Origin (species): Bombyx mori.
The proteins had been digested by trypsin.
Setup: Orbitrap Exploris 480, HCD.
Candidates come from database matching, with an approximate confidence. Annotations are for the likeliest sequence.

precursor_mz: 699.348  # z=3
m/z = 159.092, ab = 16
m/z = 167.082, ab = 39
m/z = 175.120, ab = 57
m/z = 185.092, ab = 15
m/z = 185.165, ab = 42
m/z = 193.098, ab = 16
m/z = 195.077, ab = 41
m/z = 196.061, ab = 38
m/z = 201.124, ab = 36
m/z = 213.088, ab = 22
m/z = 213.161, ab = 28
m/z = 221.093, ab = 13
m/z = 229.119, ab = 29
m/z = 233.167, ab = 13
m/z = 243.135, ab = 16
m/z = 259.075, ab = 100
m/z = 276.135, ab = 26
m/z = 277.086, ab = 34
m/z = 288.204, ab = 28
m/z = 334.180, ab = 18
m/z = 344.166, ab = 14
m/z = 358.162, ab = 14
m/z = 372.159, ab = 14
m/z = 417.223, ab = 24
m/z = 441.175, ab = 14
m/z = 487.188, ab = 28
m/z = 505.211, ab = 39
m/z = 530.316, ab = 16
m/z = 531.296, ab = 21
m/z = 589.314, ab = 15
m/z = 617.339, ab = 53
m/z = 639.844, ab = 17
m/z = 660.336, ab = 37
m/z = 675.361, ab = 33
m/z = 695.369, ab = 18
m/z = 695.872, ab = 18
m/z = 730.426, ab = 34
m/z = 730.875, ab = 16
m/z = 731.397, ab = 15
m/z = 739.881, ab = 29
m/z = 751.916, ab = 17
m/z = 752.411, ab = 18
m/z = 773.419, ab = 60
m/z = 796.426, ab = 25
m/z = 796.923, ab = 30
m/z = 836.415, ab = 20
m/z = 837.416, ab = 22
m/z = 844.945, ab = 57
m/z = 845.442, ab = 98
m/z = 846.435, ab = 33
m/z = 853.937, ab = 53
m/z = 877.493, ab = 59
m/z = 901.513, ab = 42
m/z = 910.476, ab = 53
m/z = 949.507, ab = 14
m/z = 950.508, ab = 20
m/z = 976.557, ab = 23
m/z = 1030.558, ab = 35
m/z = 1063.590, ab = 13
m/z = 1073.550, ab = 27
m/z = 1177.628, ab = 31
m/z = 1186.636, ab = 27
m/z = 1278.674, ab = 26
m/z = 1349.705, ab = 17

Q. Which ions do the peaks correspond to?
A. {"y1 +R": 175.120, "y2 +L": 288.204, "y4 +NE": 531.296, "y5 +E": 660.336, "y6 +L": 773.419, "y7 +K": 901.513, "y8 +E": 1030.558, "y9 +F": 1177.628, "y9^2": 589.314, "y10 +T": 1278.674, "y10^2": 639.844, "y11 +A": 1349.705, "y11^2": 675.361, "y12^2 +E": 739.881, "y13^2 +L": 796.426, "y14^2 +D": 853.937, "y15^2 +I": 910.476, "b2 +EM(+15.99)": 277.086, "y12-H2O^2": 730.875, "b2-CH4SO": 213.088, "b2-H2O": 259.075, "b3-H2O": 372.159, "b4-H2O": 487.188, "internal ID-CO": 201.124, "internal ID": 229.119, "internal LE": 243.135, "internal DLE": 358.162, "y13^2 13C": 796.923}

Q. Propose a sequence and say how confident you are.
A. EM(+15.99)IDLEATFEKLENELR
Match confidence: very high

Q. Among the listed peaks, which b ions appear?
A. b2.

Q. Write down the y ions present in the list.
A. y1, y2, y4, y5, y6, y7, y8, y9, y10, y11, y12, y13, y14 and y15.

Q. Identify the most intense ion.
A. The ion b2-H2O accounts for m/z 259.075: the first 2 residues (EM), charge 1+ after loss of water.